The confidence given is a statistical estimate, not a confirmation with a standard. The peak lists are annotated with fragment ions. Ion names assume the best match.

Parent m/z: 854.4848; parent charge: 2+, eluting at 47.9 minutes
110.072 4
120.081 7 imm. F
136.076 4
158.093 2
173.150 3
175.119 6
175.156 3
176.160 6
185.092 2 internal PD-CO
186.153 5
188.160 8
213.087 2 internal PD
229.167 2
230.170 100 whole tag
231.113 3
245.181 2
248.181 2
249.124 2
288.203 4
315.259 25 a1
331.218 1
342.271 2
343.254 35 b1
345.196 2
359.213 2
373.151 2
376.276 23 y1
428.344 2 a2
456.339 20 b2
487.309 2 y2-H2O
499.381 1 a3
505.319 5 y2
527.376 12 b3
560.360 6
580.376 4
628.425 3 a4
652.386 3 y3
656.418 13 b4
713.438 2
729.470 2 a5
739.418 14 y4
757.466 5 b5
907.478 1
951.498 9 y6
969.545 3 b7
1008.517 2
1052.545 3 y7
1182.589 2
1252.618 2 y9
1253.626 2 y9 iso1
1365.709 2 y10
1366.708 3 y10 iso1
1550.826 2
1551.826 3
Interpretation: [TMT6plex]-ILAETPDSFEK[TMT6plex] - very high
Modifications: a TMT 6/10/11-plex tag on the N-terminus and a TMT 6/10/11-plex tag on K11; Calculated mass: 1706.9496 Da; Mass error: +3.2 ppm; Organism: Mus musculus; Observed mass: 1706.955 Da; Order not shown by the fragments: P6-D7

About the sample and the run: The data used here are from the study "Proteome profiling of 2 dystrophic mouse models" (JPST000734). The analysed material came from Mus musculus. Sample conditions: strain: C57BL/6 background; material: tibialis anterior muscle; health: mixed: healthy and Duchenne muscular dystrophy models; time: 80 weeks of age; multiplexed genotypes: wild type, mdx, mdx52 (3 mice each); fraction: IEF fraction 30. The protease here was trypsin. Tandem mass spectra were obtained on Q Exactive by means of HCD fragmentation.